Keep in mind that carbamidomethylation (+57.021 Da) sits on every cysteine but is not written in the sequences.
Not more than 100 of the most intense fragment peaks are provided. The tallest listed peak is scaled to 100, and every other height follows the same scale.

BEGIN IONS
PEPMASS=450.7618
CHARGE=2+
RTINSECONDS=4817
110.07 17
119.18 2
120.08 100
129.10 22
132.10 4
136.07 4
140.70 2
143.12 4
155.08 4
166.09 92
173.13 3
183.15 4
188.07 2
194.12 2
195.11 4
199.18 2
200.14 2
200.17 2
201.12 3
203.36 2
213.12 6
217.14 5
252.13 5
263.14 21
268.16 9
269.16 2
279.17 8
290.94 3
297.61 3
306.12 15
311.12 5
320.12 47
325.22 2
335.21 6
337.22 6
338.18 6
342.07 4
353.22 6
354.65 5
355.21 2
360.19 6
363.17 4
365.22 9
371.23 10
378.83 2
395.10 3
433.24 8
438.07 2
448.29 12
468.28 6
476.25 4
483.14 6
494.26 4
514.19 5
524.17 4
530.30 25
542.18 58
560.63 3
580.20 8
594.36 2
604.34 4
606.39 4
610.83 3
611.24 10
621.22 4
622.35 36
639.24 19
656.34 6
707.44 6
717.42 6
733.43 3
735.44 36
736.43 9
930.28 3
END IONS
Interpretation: KIEPPGLF
Probability correct: 0.98
PTMs: none | Elemental formula: C44H69N9O11 | Theoretical neutral mass: 899.5117 Da | Precursor error: -2.9 ppm | Explained intensity: 48% | Backbone bonds with an ion: 4 of 7 | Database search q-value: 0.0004 | Neutral mass: 899.509 Da | Order taken from the database: K1-E3, P5-G6
Fragment assignments: 120.08 -> F immonium, 155.08 -> int(PG), 166.09 -> y1, 195.11 -> int(PP), 252.13 -> int(PPG), 268.16 -> int(PGL), 279.17 -> y2, 353.22 -> b3-H2O, 365.22 -> int(PPGL), 371.23 -> b3, 433.24 -> y4, 468.28 -> b4, 530.30 -> y5, 594.36 -> a6, 604.34 -> b6-H2O, 622.35 -> b6, 707.44 -> a7, 735.44 -> b7

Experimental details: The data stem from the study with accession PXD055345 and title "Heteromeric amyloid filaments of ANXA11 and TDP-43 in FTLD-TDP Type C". Material from Homo sapiens was analysed. The sample: material: prefrontal cortex, sarkosyl-insoluble filament extract; clinical group: FTLD-TDP type C; extract: sarkosyl-insoluble, chymotrypsin digest; fraction: 5. The proteins underwent chymotrypsin digestion. The measurements used Q Exactive Plus as the mass spectrometer and HCD for fragmentation.